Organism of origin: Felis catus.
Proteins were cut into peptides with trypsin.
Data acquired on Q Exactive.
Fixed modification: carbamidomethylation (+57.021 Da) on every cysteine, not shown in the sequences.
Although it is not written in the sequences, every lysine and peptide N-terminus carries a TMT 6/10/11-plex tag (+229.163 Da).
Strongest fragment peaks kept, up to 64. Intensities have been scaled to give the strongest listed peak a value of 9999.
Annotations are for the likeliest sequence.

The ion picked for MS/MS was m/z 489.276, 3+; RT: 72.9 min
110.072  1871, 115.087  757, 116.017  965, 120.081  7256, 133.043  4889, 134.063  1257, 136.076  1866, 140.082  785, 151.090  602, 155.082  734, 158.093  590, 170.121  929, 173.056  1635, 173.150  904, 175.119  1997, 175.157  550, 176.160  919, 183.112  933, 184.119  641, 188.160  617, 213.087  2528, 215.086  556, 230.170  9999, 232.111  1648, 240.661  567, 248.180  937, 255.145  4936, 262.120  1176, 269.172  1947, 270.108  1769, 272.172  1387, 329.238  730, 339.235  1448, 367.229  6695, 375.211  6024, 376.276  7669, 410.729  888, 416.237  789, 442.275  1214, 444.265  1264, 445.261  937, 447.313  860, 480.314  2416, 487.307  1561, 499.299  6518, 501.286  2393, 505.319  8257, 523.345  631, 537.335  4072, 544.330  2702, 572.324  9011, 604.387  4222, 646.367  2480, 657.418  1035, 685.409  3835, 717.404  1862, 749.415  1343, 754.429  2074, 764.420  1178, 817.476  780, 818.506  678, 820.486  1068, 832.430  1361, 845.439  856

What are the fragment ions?
* 175.119 = y1
* 272.172 = y2
* 442.275 = y4
* 499.299 = y5
* 646.367 = y6
* 717.404 = y7
* 832.430 = y8
* 367.229 = b1
* 184.119 = b1²⁺
* 480.314 = b2
* 240.661 = b2²⁺
* 537.335 = b3
* 269.172 = b3²⁺
* 749.415 = b5
* 375.211 = b5²⁺
* 410.729 = b6²⁺
* 158.093 = y1-NH3
* 255.145 = y2-NH3
* 339.235 = a1
* 262.120 = int. FGG
* 270.108 = int. GPD
* 110.072 = imm(H)
* 120.081 = imm(F)
* 230.170 = whole tag

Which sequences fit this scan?
#1 HLGPDAFGGLPR (0.99)

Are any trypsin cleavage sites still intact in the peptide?
Zero.

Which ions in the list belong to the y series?
y1, y2, y4, y5, y6, y7 and y8.

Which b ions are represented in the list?
b1, b2, b3, b5 and b6.